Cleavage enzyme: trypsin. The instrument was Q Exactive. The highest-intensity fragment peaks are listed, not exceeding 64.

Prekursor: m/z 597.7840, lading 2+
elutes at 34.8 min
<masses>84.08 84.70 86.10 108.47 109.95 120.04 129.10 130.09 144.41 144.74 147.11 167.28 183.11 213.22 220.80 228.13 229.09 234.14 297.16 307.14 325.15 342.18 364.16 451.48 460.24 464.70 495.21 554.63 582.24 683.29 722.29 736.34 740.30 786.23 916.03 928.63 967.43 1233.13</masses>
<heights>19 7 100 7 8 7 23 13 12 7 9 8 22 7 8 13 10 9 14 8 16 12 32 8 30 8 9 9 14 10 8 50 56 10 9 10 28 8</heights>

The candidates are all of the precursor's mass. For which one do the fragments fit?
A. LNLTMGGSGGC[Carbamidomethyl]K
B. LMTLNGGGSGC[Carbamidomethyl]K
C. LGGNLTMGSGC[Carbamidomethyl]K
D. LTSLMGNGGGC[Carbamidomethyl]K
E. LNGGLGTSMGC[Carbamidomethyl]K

E, namely LNGGLGTSMGC[Carbamidomethyl]K. b and y ions matched in the spectrum: 5 for A, 3 for B, 7 for C, 3 for D and 10 for E.

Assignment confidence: secure, 99%
Fragment matches:
ion	m/z
imm. K-NH3	84.08
imm. L/I	86.10
y_1-H2O	129.10
y_1-NH3	130.09
y_1	147.11
b_2	228.13
internal-NGG	229.09
y_2	307.14
b_4-NH3	325.15
b_4	342.18
y_3	364.16
y_4	495.21
y_5	582.24
y_6	683.29
y_7-H2O	722.29
y_7	740.30
y_10	967.43